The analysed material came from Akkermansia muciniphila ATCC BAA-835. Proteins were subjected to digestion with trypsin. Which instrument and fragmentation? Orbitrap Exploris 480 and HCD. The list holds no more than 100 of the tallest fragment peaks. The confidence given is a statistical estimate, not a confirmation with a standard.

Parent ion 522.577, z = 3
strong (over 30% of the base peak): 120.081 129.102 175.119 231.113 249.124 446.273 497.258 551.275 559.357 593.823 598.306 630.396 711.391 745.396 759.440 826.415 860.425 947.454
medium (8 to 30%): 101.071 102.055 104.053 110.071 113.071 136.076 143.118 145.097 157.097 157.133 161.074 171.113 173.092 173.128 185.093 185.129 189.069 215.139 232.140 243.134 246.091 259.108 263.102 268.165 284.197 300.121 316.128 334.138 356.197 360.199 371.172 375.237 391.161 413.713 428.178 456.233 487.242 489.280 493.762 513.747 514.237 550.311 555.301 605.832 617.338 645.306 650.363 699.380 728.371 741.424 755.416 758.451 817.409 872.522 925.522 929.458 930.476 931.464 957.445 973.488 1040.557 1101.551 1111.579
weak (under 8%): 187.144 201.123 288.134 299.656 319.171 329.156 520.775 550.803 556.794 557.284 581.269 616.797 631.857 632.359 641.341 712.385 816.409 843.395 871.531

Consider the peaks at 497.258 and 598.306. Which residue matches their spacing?
The interval measures 101.048 and matches threonine (T), residue mass 101.048.

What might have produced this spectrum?
EFGMGAFDLTHQGR
Posterior probability: 0.99

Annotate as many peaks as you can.
101.071 imm Q; 102.055 a1; 104.053 imm M; 110.071 imm H; 120.081 imm F; 175.119 y1; 232.140 y2; 246.091 internal GMG; 249.124 a2; 259.108 b2-H2O; 299.656 y5++; 316.128 b3-H2O; 334.138 b3; 356.197 y6++; 360.199 y3; 391.161 internal GAFD; 413.713 y7++; 487.242 y8++; 497.258 y4; 551.275 y10++; 598.306 y5; 616.797 y11++; 645.306 y12++; 711.391 y6; 826.415 y7; 973.488 y8; 1101.551 y10

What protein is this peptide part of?
Uncharacterized protein (Amuc_2112, B2UPP3), residues 347 to 360.

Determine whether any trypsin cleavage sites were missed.
No site was missed.